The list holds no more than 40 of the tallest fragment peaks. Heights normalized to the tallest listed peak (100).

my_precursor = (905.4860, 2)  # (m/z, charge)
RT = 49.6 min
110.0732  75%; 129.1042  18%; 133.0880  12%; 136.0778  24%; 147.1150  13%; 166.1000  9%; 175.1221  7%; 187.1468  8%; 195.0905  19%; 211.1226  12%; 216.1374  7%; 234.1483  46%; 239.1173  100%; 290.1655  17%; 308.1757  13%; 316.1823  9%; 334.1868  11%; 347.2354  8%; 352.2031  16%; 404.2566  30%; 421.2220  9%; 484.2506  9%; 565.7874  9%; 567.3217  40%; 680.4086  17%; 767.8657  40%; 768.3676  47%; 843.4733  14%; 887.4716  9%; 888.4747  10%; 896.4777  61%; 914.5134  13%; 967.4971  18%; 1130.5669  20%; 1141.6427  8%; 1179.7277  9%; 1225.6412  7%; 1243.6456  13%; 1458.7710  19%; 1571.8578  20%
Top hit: HTISTENLAYIYGISK [0.99]
Mods: none
Chemical formula: C82H128N20O26
Monoisotopic mass: 1808.9309 Da
Error: +14.7 ppm
Cleavages seen: 11 of 15
From protein: Glycosyl transferase family 1 domain-containing protein (CNY62_04685, A0A1D2LXV5)
Organism: Brochothrix thermosphacta
Matched peaks:
239.1173 b2
110.0732 imm H
896.4777 precursor-H2O++
234.1483 y2
567.3217 y5
404.2566 y4
136.0778 imm Y
1571.8578 y14
1130.5669 b10
1458.7710 y13
967.4971 b9
129.1042 y1-H2O
680.4086 y6
352.2031 b3
843.4733 y7
914.5134 y8
1243.6456 b11
147.1150 y1
211.1226 a2
421.2220 b4-H2O
484.2506 b9++
565.7874 b10++
1141.6427 y10
347.2354 y3
216.1374 y2-H2O
1225.6412 b11-H2O

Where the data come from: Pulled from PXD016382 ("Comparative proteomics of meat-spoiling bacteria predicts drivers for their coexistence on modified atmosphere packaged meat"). Enzyme: trypsin. Acquisition: HCD on Q Exactive HF-X.